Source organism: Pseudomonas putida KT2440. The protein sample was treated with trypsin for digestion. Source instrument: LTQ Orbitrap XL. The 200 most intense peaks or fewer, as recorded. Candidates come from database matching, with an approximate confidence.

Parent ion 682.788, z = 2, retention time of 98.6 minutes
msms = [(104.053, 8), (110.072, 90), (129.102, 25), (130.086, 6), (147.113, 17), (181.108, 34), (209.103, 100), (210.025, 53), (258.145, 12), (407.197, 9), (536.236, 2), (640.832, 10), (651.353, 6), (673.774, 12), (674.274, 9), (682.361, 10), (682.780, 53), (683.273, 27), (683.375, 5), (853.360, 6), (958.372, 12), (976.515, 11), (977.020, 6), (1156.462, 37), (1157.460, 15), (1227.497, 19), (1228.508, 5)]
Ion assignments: y1 +K = 147.11 | y3 +ME = 407.20 | y4 +E = 536.24 | y6 +WM = 853.36 | y9 +TSD = 1156.46 | y10 +A = 1227.50 | b2 +HA = 209.10 | b8 = 958.37 | y1-H2O = 129.10 | y1-NH3 = 130.09 | y2-H2O = 258.15 | a2 = 181.11 | parent-H2O 2+ = 673.77 | parent 2+ = 682.78 | Imm-M = 104.05 | Imm-H = 110.07 | parent-H2O 2+ isotope = 674.27 | y9 isotope = 1157.46 | y10 isotope = 1228.51
Candidate sequences: {"HATSDWMEMEK": "high, 90%"}
PTMs: none
Monoisotopic mass: 1363.5537 Da
Share of listed intensity explained: 79%
Backbone bonds with an ion: 6 of 10
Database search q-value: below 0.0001
Source protein: Peptide chain release factor 3 (prfC, Q88PH8)
Location: 52-62